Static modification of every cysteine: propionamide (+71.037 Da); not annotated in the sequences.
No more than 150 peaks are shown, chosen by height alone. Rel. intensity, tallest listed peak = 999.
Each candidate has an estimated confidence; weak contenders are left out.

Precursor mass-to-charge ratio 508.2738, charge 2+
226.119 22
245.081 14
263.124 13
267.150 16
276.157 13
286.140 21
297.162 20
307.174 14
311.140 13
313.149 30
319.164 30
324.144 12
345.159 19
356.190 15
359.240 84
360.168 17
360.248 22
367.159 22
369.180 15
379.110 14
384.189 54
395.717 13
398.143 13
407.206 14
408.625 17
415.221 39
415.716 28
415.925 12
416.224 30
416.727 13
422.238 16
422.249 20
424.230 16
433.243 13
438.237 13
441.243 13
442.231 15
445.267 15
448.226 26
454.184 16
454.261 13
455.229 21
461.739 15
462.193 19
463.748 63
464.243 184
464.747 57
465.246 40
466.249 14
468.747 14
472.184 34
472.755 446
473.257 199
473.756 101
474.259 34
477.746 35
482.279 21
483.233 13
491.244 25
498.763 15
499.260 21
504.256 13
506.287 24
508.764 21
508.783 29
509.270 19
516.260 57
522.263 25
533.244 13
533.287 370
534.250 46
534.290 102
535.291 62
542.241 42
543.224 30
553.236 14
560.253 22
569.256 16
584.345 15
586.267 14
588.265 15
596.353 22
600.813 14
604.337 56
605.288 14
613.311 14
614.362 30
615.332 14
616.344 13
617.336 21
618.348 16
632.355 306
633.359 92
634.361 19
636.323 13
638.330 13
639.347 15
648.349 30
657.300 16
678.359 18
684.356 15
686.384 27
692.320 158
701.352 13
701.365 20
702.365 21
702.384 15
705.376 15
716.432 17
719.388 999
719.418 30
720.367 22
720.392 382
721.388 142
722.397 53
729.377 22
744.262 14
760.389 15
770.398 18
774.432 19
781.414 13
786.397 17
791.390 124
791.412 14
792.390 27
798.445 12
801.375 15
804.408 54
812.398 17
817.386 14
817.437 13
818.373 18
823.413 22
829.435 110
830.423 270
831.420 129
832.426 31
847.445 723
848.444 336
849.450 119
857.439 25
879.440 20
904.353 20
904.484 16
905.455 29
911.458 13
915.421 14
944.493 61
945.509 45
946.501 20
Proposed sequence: APQSVCALR
Reliability: near certain
Mods: only the fixed ones
Theoretical neutral mass: 1014.5280 Da
Precursor error: +4.9 ppm
Explained intensity: 70%
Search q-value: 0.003
Species: Homo sapiens
Order not shown by the fragments: A7-R9
Assigned peaks: 226.119 internal PQ | 267.150 y4++ | 313.149 internal PQS | 345.159 internal VCA | 356.190 a4 | 359.240 y3 | 367.159 b4-NH3 | 384.189 b4 | 415.221 y7-H2O++ | 415.716 y7-NH3++ | 424.230 y7++ | 463.748 y8-H2O++ | 464.243 y8-NH3++ | 464.747 y8-NH3++ M+1 | 465.246 y8-NH3++ M+2 | 472.755 y8++ | 473.257 y8++ M+1 | 473.756 y8++ M+2 | 474.259 y8++ M+3 | 499.260 precursor-H2O++ | 516.260 y4-NH3 | 533.287 y4 | 534.290 y4 M+1 | 535.291 y4 M+2 | 586.267 internal PQSVC | 615.332 y5-NH3 | 632.355 y5 | 633.359 y5 M+1 | 634.361 y5 M+2 | 657.300 b6 | 702.365 y6-NH3 | 719.388 y6 | 720.392 y6 M+1 | 823.413 b8-H2O | 829.435 y7-H2O | 830.423 y7-NH3 | 831.420 y7-NH3 M+1 | 832.426 y7-NH3 M+2 | 847.445 y7 | 848.444 y7 M+1 | 849.450 y7 M+2 | 944.493 y8

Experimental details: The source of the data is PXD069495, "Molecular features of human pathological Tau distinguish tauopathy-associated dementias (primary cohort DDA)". The sample was prepared from Homo sapiens. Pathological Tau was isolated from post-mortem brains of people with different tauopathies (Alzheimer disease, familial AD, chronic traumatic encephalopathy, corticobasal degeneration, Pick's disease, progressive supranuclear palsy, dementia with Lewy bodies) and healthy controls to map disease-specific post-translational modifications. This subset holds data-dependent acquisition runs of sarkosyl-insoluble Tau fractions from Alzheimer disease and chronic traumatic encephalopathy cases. The sample: material: cerebral cortex; clinical group: Alzheimer disease; extract: sarkosyl-insoluble fraction. Peptides were generated by digestion with trypsin. Mass spectrometer: timsTOF Pro.